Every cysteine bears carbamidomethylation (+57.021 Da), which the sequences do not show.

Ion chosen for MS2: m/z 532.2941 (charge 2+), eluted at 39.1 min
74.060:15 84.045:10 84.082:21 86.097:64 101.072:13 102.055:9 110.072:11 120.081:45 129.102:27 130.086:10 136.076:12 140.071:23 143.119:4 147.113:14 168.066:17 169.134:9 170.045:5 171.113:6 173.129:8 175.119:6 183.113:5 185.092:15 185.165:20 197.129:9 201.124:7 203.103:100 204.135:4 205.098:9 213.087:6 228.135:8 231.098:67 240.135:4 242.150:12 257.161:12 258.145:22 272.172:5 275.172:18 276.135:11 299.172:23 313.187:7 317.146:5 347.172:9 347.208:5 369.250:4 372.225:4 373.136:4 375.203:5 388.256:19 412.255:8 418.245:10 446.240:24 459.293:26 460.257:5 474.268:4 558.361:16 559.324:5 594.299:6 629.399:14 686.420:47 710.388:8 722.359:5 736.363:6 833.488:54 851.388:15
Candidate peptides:
  TEFGAVAIQK, 99%
Modified residues: none | Chemical formula: C48H78N12O15 | Error: +2.5 ppm | Bonds covered: 8 of 9 | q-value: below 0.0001 | Residues the ladder does not order: T1-E2
Fragment annotation:
147.113 → y1
275.172 → y2
388.256 → y3
459.293 → y4
558.361 → y5
629.399 → y6
686.420 → y7
833.488 → y8
231.098 → b2
129.102 → y1-H2O
130.086 → y1-NH3
257.161 → y2-H2O
258.145 → y2-NH3
213.087 → b2-H2O
74.060 → a1
203.103 → a2
143.119 → int. AV-CO
171.113 → int. AV
205.098 → int. FG
228.135 → int. GAV
242.150 → int. IQ
276.135 → int. FGA
299.172 → int. GAVA
313.187 → int. AIQ
375.203 → int. FGAV
412.255 → int. VAIQ
84.045 → imm(E-H2O)
84.082 → imm(K-NH3)
86.097 → imm(L/I)
101.072 → imm(Q)
102.055 → imm(E)
120.081 → imm(F)

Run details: Sample conditions: organism: Treponema phagedenis; material: cell pellet. Proteins were proteolysed with trypsin. Recorded on Q Exactive.